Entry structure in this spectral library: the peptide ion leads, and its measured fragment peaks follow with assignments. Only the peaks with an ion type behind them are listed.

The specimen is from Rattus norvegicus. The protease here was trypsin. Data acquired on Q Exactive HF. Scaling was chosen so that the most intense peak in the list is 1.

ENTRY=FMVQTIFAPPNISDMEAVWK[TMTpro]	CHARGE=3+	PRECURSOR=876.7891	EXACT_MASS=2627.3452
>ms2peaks
120.081 0.05 = immonium F, 159.092 0.06 = immonium W, 212.103 0.08 = int PN, 228.134 0.04 = int VQ, 230.114 0.02 = int QT, 251.121 0.08 = a2,
261.090 0.03 = int ME, 279.116 0.11 = b2, 305.215 0.03 = cleaved tag, 309.156 0.13 = int PPN, 325.186 0.05 = int PNI, 344.197 0.03 = int TIF-H2O,
359.174 0.03 = int MVQ, 362.207 0.02 = int TIF, 378.185 0.04 = b3, 422.241 0.13 = int PPNI, 451.320 0.48 = y1, 506.243 0.03 = b4,
509.272 0.07 = int PPNIS, 589.282 0.06 = b5-H2O, 620.373 0.06 = y2-NH3, 624.299 0.29 = int PPNISD, 637.399 1.00 = y2, 702.365 0.06 = b6-H2O,
720.374 0.05 = b6, 736.468 0.24 = y3, 807.505 0.17 = y4, 849.430 0.03 = b7-H2O, 867.443 0.03 = b7, 920.468 0.09 = b8-H2O,
936.547 0.07 = y5, 938.480 0.07 = b8, 1067.588 0.04 = y6, 1269.648 0.05 = y8, 1593.830 0.03 = y11, 1672.862 0.03 = y12-H2O,
1690.879 0.31 = y12
END
Match confidence: 99%

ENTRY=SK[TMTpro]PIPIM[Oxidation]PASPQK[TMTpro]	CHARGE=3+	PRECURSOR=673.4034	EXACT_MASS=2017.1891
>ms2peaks
256.129 0.08 = int PAS, 305.215 0.17 = cleaved tag, 358.180 0.28 = int PIM[Oxidation], 451.320 0.35 = y1, 520.342 0.74 = b2, 562.352 0.07 = y2-NH3,
579.380 0.11 = y2, 617.395 0.09 = b3, 676.432 1.00 = y3, 702.484 0.27 = a4, 730.479 0.62 = b4, 745.453 0.06 = y4-H2O,
763.464 0.41 = y4, 834.501 0.08 = y5, 931.554 0.25 = y6, 1014.592 0.09 = y7-CH4SO
END
Match confidence: 90%
Close rivals: SK[TMTpro]PIP[Oxidation]IMPASPQK[TMTpro] (confidence 10%)

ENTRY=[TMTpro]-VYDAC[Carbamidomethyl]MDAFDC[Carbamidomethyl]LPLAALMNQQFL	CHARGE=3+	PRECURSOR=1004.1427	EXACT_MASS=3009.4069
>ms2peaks
120.081 0.68 = immonium F, 183.149 0.12 = int LP-CO, 211.144 0.12 = int LP, 243.109 0.09 = int NQ, 246.091 0.03 = int MN, 247.075 0.11 = int MD,
256.166 0.03 = int LAA, 257.124 0.06 = int QQ, 263.103 0.05 = int FD, 276.065 0.05 = int DC[Carbamidomethyl], 279.170 0.13 = y2, 282.181 0.18 = int PLA,
318.112 0.07 = int MDA, 334.140 0.05 = int DAF, 353.218 0.21 = int PLAA, 371.167 0.08 = int NQQ, 374.149 0.05 = int MNQ, 376.288 0.03 = a1,
389.219 0.06 = y3-H2O, 404.283 0.25 = b1, 407.105 0.22 = int C[Carbamidomethyl]MD, 423.133 0.06 = int FDC[Carbamidomethyl], 449.167 0.04 = int DAFD, 466.302 0.17 = int PLAAL,
478.142 0.07 = int DAC[Carbamidomethyl]M, 502.208 0.04 = int MNQQ, 567.346 0.14 = b2, 597.343 0.09 = int PLAALM, 682.373 0.46 = b3, 753.410 0.98 = b4,
885.447 0.09 = a5, 913.441 1.00 = b5, 1016.490 0.04 = a6, 1044.482 0.30 = b6, 1141.497 0.05 = b7-H2O, 1159.509 0.71 = b7,
1230.546 0.77 = b8, 1245.667 0.07 = y11, 1377.615 0.16 = b9, 1474.630 0.03 = b10-H2O, 1492.642 0.13 = b10, 1652.672 0.08 = b11,
1765.757 0.07 = b12
END
Match confidence: 99%

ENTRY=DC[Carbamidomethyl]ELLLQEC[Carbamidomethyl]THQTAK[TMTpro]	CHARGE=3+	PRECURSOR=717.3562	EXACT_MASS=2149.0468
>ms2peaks
110.071 0.45 = immonium H, 215.139 0.07 = int EL-CO, 242.150 0.08 = int LQ, 243.134 0.10 = int EL, 248.070 0.15 = a2, 258.109 0.08 = int QE,
276.065 0.71 = b2, 290.079 0.15 = int C[Carbamidomethyl]E, 305.214 0.26 = cleaved tag, 371.192 0.09 = int LQE, 403.165 0.10 = int C[Carbamidomethyl]EL, 405.108 1.00 = b3,
451.320 0.71 = y1, 490.196 0.08 = a4, 500.180 0.07 = b4-H2O, 518.191 0.47 = b4, 522.357 0.53 = y2, 623.405 0.89 = y3,
631.275 0.14 = b5, 734.441 0.17 = y4-NH3, 751.464 0.67 = y4, 888.521 0.35 = y5, 989.570 0.12 = y6, 1149.600 0.11 = y7
END
Match confidence: 99%

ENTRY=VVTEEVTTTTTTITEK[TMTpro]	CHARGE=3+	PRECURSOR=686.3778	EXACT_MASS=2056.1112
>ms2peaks
171.149 0.45 = a2, 185.092 0.10 = int TT-H2O, 187.144 0.09 = int TI-CO, 199.144 0.26 = b2, 201.124 0.04 = int VT, 203.103 0.15 = int TT,
215.139 0.04 = int TI, 231.098 0.15 = int TE, 300.192 0.07 = b3, 305.215 0.07 = cleaved tag, 360.141 0.14 = int TEE, 451.320 0.55 = y1,
459.209 0.11 = int VTEE, 540.267 0.05 = b5-H2O, 558.278 0.13 = b5, 562.353 0.13 = y2-H2O, 580.363 0.44 = y2, 639.336 0.04 = b6-H2O,
657.346 0.07 = b6, 663.401 0.05 = y3-H2O, 681.411 1.00 = y3, 740.382 0.05 = b7-H2O, 758.394 0.05 = b7, 794.495 0.18 = y4,
841.431 0.06 = b8-H2O, 895.543 0.09 = y5, 942.480 0.06 = b9-H2O, 996.592 0.04 = y6
END
Match confidence: 99%